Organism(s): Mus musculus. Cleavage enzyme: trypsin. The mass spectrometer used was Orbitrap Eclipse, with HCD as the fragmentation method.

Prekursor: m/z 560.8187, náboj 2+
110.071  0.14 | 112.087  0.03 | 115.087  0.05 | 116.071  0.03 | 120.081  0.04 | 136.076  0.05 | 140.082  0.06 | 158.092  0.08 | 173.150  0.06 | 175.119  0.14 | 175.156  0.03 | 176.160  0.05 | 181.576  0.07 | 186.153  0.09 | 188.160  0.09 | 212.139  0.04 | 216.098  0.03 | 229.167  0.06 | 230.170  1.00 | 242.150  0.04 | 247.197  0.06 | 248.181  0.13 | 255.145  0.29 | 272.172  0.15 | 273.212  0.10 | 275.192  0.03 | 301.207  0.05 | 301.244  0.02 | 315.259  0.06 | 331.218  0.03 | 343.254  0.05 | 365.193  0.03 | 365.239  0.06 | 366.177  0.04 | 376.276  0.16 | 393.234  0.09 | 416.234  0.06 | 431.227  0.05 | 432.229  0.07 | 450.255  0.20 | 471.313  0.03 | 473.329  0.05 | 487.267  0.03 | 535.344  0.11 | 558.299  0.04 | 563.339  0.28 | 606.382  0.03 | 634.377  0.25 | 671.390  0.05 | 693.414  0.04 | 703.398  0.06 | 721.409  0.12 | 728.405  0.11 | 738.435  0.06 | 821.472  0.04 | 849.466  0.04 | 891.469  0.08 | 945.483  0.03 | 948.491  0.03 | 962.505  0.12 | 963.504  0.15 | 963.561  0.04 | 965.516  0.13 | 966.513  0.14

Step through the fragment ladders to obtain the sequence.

With a charge of 2+, the precursor at m/z 560.8187 amounts to 1119.623 Da as a neutral molecule.

y ions in order from the C-terminus, measured from water plus a proton (19.018):
y1 175.119: +156.101 = R
y2 272.172: +97.053 = P
y4 487.267: +215.095 = possibly N + T, or Q + S (order not shown)
y5 558.299: +71.032 = A
y6 671.390: +113.091 = L/I
y7 728.405: +57.015 = G
The last y ion falls 392.23 short of MH+, which corresponds to Y with the terminal +229.16

b ions in order from the N-terminus, measured from a proton (1.007):
b1 393.234: +392.227 = Y with the terminal +229.16
b2 450.255: +57.021 = G
b3 563.339: +113.084 = L/I
b4 634.377: +71.038 = A
b5 721.409: +87.032 = S
b6 849.466: +128.057 = Q
Gap between the last b ion and the whole peptide (MH+, less water): 253.15 = possibly P + R (order not shown)

matched_peptide = [TMT6plex]-YGLASQPR; calculated_mass = 1119.624 Da. The steps do not tell L from I, so the letters chosen there are not shown by the ladders.

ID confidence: 99%
Explained peaks: 230.170 is intact tag | 255.145 is y(2)-NH3 | 563.339 is b(3) | 634.377 is b(4) | 450.255 is b(2) | 272.172 is y(2) | 175.119 is y(1) | 721.409 is b(5) | 728.405 is y(7) | 535.344 is a(3) | 393.234 is b(1) | 158.092 is y(1)-NH3 | 365.239 is a(1) | 703.398 is b(5)-H2O | 136.076 is Imm-Y | 671.390 is y(6) | 849.466 is b(6) | 693.414 is a(5) | 558.299 is y(5) | 821.472 is a(6) | 242.150 is int GLA | 487.267 is y(4) | 606.382 is a(4) | 112.087 is Imm-R-NH3